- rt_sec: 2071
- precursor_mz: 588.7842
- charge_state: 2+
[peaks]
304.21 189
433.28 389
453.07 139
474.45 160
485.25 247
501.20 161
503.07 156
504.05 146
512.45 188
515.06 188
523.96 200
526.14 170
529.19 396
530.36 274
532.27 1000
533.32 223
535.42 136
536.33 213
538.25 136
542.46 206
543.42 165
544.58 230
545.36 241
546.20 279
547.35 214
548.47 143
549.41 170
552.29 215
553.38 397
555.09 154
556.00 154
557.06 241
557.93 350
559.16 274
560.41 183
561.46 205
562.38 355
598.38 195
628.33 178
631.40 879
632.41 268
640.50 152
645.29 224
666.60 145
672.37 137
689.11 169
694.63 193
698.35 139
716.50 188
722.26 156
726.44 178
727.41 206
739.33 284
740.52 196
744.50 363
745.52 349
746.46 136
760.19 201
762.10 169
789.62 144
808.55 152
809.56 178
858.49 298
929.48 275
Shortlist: {"C(+57.02)SANLVVEER": "high, 90%"}
Modifications: carbamidomethylation on C1
Theoretical neutral mass: 1175.5605 Da
Mass error: -5.6 ppm
Bonds covered: 7 of 9
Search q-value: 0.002
What each peak is: 304.21 -> y2 | 433.28 -> y3 | 532.27 -> y4 | 631.40 -> y5 | 744.50 -> y6 | 858.49 -> y7 | 929.48 -> y8 | 546.20 -> b5 | 645.29 -> b6 | 529.19 -> b5-NH3 | 628.33 -> b6-NH3 | 726.44 -> b7-H2O or y6-H2O | 727.41 -> b7-NH3 or y6-NH3 | 533.32 -> y4 13C | 632.41 -> y5 13C

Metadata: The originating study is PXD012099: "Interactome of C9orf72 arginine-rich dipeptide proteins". Derived from Drosophila melanogaster. The study identifies in vivo interaction partners of the toxic C9orf72 arginine-rich dipeptide repeat proteins (polyGR, polyPR) in adult Drosophila neurons. Tagged dipeptide proteins were expressed in adult neurons and purified by tandem affinity purification for LC-MS/MS, with polyGA as negative control and three independent replicates. Digestion was done with trypsin. Instrument: LTQ Orbitrap Velos, CID. Fragment tolerance: 0.5 m/z.